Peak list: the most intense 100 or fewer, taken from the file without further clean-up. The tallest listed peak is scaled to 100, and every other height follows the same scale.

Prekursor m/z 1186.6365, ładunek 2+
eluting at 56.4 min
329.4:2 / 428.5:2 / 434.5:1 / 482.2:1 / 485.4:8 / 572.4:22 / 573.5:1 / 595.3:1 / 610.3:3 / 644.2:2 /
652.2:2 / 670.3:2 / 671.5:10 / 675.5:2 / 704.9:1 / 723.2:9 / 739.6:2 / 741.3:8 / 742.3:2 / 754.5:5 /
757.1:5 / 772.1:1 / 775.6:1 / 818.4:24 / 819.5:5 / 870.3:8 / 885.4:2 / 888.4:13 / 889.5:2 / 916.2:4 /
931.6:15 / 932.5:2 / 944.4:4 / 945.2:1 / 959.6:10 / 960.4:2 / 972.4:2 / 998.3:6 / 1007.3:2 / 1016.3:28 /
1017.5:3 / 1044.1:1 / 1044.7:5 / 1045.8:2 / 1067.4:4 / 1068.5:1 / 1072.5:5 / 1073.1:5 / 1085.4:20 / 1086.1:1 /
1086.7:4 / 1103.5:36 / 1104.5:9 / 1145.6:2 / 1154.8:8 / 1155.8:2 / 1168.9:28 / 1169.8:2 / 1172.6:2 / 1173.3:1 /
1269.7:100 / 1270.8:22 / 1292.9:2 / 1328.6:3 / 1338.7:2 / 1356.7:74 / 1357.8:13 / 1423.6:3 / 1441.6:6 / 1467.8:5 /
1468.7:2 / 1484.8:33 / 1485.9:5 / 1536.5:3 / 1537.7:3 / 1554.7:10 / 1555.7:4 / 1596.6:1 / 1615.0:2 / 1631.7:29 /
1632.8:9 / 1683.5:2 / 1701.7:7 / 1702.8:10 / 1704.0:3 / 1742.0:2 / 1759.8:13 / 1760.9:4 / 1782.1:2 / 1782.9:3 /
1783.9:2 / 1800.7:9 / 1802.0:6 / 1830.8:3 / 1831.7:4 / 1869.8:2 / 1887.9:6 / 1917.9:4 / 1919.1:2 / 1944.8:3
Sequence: EVLLSAGAFQSPQLLM[+15.9949]VSGVGPR
Posterior probability: 50%
Not ruled out: EVILSAGAFQSPQLLM[+15.9949]VSGVGPR [50%]
Measured neutral mass: 2371.258 Da
Fragment matches for the leading candidate: 485.4 -> y5 | 572.4 -> y6 | 573.5 -> y6 13C | 652.2 -> b7-H2O | 670.3 -> b7 | 671.5 -> y7 | 723.2 -> b8-H2O | 741.3 -> b8 | 742.3 -> b8 13C | 818.4 -> y8 | 819.5 -> y8 13C | 870.3 -> b9-H2O | 888.4 -> b9 | 889.5 -> b9 13C | 916.2 -> y18^2 | 931.6 -> y9 | 932.5 -> y9 13C | 959.6 -> y19^2 | 998.3 -> b10-H2O | 1016.3 -> b10 | 1017.5 -> b10 13C | 1044.7 -> y10 | 1045.8 -> y10 13C | 1072.5 -> y21^2 | 1085.4 -> b11-H2O | 1103.5 -> b11 | 1104.5 -> b11 13C | 1269.7 -> y12 | 1270.8 -> y12 13C | 1328.6 -> b13 | 1338.7 -> y13-H2O | 1356.7 -> y13 | 1357.8 -> y13 13C | 1423.6 -> b14-H2O | 1441.6 -> b14 | 1467.8 -> y14-NH3 | 1468.7 -> y14-NH3 13C | 1484.8 -> y14 | 1485.9 -> y14 13C | 1554.7 -> b15 | 1555.7 -> b15 13C | 1631.7 -> y15 | 1632.8 -> y15 13C | 1701.7 -> b16 | 1702.8 -> y16 | 1759.8 -> y17 | 1760.9 -> y17 13C | 1782.9 -> b17-H2O | 1800.7 -> b17 | 1830.8 -> y18 | 1831.7 -> y18 13C | 1887.9 -> b18 | 1917.9 -> y19 | 1919.1 -> y19 13C | 1944.8 -> b19

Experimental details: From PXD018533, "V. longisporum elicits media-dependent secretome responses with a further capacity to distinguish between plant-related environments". Taxon: Verticillium longisporum. Recorded for this sample: strain: Vl43; material: culture supernatant (exoproteome); medium: simulated xylem medium; time: 4 days in test medium after 4 days pre-culture. The digestion used trypsin. These are CID spectra acquired on LTQ Orbitrap Velos. MS2 resolution: low (0.5 m/z tolerance).